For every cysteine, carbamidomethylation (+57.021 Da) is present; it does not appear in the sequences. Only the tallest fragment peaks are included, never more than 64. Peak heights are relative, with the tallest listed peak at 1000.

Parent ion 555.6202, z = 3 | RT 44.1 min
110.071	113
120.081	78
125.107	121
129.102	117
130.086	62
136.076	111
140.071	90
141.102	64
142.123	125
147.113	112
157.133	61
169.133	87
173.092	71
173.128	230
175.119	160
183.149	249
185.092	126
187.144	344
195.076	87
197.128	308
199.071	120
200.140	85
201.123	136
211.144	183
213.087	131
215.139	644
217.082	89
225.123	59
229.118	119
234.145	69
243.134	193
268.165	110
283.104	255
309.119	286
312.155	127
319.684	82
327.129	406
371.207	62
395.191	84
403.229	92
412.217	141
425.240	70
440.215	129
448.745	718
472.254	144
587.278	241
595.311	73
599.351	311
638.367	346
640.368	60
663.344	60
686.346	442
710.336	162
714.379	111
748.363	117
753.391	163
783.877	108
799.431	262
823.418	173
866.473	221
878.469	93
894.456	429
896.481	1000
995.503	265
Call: ET[Dehydrated]NLESLPLVDTHSK
Confidence: 0.60
Lower-ranked matches: E[Dehydrated]TNLESLPLVDTHSK 0.25
Observed mass: 1663.839 Da
Matched peaks (best match): Imm-H = 110.071, y1-18 = 129.102, y1-17 = 130.086, y1 = 147.113, a2 = 185.092, b2-18 = 195.076, b2 = 213.087, y2 = 234.145, b3-18 = 309.119, b3 = 327.129, y3 = 371.207, a4 = 412.217, int(PLVD) = 425.240, b4 = 440.215, y8(2+) = 448.745, y4 = 472.254, y5 = 587.278, int(PLVDTH) = 663.344, y6 = 686.346, y7 = 799.431, y8-18 = 878.469, y8 = 896.481

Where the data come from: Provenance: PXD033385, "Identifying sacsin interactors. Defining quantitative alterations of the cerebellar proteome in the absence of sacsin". The study covers Homo sapiens and Mus musculus. The study asks what sacsin, the protein lost in the neurodegenerative ataxia ARSACS, does in neurons. Endogenous sacsin was immunoprecipitated from SH-SY5Y cells differentiated into neurons, with SACS knockout cells as the negative control, to find its interactors. Label-free proteomics compared cerebella of 5-month-old Sacs knockout and wild-type mice (3 each, each injected twice). Conditions of this sample: strain: C57BL/6; material: cerebellum; genotype: Sacs knockout; extract: whole tissue lysate (8 M urea); method: Orbitrap Exploris 480. The protease used was trypsin. Fragmentation | HCD.